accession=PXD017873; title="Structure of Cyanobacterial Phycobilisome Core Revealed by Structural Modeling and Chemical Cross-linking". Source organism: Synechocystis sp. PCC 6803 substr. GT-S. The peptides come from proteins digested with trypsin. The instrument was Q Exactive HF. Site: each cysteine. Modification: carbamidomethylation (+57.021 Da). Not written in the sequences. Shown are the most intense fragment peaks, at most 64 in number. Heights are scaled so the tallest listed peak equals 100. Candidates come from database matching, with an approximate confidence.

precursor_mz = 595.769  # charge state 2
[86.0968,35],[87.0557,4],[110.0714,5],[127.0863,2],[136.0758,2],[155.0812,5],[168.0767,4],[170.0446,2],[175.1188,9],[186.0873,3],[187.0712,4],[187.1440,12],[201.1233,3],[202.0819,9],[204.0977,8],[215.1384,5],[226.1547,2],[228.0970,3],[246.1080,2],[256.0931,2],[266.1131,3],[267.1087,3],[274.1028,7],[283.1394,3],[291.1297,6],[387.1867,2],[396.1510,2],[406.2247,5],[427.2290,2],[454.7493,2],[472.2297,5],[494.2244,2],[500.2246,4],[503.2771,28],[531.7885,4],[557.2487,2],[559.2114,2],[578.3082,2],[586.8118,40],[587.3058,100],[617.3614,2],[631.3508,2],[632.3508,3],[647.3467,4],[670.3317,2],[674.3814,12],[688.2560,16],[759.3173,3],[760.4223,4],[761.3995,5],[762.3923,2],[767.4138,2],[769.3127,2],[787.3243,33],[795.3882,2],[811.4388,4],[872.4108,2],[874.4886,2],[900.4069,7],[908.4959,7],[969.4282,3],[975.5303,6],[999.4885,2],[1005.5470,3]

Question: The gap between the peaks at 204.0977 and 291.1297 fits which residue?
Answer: The two peaks differ by 87.0320; this matches serine (S), residue mass 87.0320.

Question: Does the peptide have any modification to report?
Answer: No modifications to list.

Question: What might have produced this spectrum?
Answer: HEEYEVISNA (prob. 0.99)

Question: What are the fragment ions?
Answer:
imm L/I	86.0968
imm N	87.0557
imm H	110.0714
imm Y	136.0758
y2-18	186.0873
y2-17	187.0712
y2	204.0977
b2	267.1087
y3-17	274.1028
y3	291.1297
y4-17	387.1867
b3	396.1510
b8^2+	494.2244
y5	503.2771
b4	559.2114
b5	688.2560
b6-18	769.3127
b6	787.3243
y7	795.3882
a7	872.4108
b7	900.4069
b8-18	969.4282

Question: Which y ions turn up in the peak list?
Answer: y2, y3, y5 and y7.

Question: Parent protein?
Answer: Glyceraldehyde-3-phosphate dehydrogenase 2 (gap2, P80505), residues 143 to 152.

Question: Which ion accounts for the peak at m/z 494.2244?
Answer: m/z 494.2244 represents b8^2+, namely the first 8 residues (HEEYEVIS), charge 2+.